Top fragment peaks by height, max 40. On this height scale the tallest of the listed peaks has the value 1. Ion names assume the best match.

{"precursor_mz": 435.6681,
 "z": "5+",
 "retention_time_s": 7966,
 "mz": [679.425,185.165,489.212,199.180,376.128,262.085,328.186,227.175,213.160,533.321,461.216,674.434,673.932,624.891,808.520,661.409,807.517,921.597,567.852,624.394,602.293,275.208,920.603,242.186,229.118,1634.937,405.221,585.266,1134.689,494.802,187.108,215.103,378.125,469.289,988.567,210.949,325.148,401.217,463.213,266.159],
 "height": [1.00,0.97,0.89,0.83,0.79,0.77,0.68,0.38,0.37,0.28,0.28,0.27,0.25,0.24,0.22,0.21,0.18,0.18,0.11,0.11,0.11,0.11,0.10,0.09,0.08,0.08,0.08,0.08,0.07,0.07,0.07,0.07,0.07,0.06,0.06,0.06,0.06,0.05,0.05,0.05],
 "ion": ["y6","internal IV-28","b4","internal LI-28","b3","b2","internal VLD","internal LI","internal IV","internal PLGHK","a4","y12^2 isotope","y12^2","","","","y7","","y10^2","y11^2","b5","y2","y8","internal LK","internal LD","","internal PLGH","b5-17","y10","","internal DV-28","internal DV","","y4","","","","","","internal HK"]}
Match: TC(+57.02)NLILIVLDVLKPLGHKK [99%]
Molecular formula: C100H176N26O25S; Theoretical neutral mass: 2173.3021 Da; Share of listed intensity explained: 87%; Bond coverage: 12 of 18; Taxon: Homo sapiens; Stretches of unproven order: T1-C2, D10-V11, P14-L15, G16-H17

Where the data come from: Derived from Homo sapiens. Conditions of this sample: material: cultured cells; fraction: HILIC fraction 12. Proteins were cut into peptides with trypsin. Fragmentation technique: HCD.